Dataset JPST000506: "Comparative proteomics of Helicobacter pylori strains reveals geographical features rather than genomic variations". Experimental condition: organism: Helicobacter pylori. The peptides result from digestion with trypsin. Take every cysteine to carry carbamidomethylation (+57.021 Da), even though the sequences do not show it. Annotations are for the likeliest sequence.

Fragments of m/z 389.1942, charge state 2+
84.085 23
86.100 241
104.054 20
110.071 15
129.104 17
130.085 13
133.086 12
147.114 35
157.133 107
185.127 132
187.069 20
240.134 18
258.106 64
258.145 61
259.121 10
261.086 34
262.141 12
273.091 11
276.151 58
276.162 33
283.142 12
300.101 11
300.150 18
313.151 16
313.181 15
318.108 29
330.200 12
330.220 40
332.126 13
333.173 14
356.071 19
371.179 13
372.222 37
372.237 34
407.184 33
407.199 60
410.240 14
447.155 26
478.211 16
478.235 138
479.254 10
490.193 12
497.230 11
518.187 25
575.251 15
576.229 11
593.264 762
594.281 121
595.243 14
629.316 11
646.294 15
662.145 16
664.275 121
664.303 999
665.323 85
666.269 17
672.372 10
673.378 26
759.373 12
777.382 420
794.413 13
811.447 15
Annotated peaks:
| m/z | ion |
|---|---|
| 147.114 | y1+ +K |
| 276.162 | y2+ +E |
| 407.199 | y3+ +M |
| 478.235 | y4+ +A |
| 593.264 | y5+ +D |
| 664.303 | y6+ +A |
| 185.127 | b2+ +IA |
| 129.104 | y1-H2O+ |
| 130.085 | y1-NH3+ |
| 258.145 | y2-H2O+ |
| 575.251 | y5-H2O+ |
| 576.229 | y5-NH3+ |
| 646.294 | y6-H2O+ |
| 157.133 | a2+ |
| 777.382 | p+ |
| 332.126 | int(AME) |
| 447.155 | int(DAME) |
| 86.100 | immonium L/I |
| 104.054 | immonium M |
Peptide call: IADAMEK (99%)
Mods: none
Theoretical neutral mass: 776.3738 Da
Species: Helicobacter pylori
Specificity: one end was not made by the enzyme